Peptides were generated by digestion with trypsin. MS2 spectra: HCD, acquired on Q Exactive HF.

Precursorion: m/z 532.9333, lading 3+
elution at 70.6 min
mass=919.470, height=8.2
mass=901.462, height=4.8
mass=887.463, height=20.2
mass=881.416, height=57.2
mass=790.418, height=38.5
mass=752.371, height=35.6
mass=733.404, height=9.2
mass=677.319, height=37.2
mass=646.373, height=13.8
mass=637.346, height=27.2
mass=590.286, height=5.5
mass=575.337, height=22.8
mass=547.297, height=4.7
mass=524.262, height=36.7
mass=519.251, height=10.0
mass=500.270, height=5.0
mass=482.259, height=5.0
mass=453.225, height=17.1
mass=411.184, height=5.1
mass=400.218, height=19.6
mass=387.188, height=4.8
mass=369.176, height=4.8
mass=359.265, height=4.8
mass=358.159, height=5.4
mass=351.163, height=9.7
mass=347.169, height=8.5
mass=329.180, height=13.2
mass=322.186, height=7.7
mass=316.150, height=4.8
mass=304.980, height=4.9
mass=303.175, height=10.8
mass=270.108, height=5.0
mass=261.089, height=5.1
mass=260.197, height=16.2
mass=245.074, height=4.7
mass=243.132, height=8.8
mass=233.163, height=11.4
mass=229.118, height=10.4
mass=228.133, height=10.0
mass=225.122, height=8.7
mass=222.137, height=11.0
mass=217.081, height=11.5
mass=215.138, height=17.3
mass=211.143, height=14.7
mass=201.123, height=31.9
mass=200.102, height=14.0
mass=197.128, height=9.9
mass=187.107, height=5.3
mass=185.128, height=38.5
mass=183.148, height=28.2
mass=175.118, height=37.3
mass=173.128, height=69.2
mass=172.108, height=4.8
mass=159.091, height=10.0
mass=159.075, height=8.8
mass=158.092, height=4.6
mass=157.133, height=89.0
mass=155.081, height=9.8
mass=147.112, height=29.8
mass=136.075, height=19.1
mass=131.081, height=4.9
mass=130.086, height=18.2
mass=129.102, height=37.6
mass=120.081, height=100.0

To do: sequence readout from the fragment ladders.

The precursor is at m/z 532.9333, its charge is 3+, and its neutral mass is 1595.778 Da.

y series, read from the C-terminus, beginning at water plus a proton (19.018):
y1 147.112: +128.094 = K
y2 260.197: +113.085 = L/I
y3 359.265: +99.068 = V
y5 575.337: +216.072 = a gap (could be D + T, or E + S, in either order)
y6 646.373: +71.036 = A
y7 733.404: +87.031 = S
y8 790.418: +57.014 = G
y9 919.470: +129.052 = E
MH+ - last y ion: 677.32 = a gap of unknown composition

b series, read from the N-terminus, starting from a proton (1.007):
b2 201.123: +200.116 = a gap (could be L/I + S, or T + V, in either order)
b3 329.180: +128.057 = Q
b4 400.218: +71.038 = A

Joining the ladders at b 400.218 and y 919.470: 278.10 = a gap (could be D + Y, or F + M, in either order)

The steps fix [200.116 Da]QA[278.10 Da]EGSA[216.072 Da]VLK, where a mass stands for residues that they leave open. I and L are not distinguished.

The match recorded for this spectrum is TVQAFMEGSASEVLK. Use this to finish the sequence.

The gap of 200.116 is TV, calculated 200.116.
The gap of 278.10 is FM, calculated 278.109.
The gap of 216.072 is SE, calculated 216.075.
Peptide mass: 1595.787 Da (calculated).

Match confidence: 0.99
Annotated peaks:
120.08: immonium F
129.10: y1-H2O
130.09: y1-NH3
147.11: y1
173.13: a2
201.12: b2
260.20: y2
316.15: int(SEV)
329.18: b3
347.17: int(QAF)
359.27: y3
387.19: int(ASEV)
400.22: b4
575.34: y5
590.29: y11-H2O^2
646.37: y6
733.40: y7
790.42: y8
901.46: y9-H2O
919.47: y9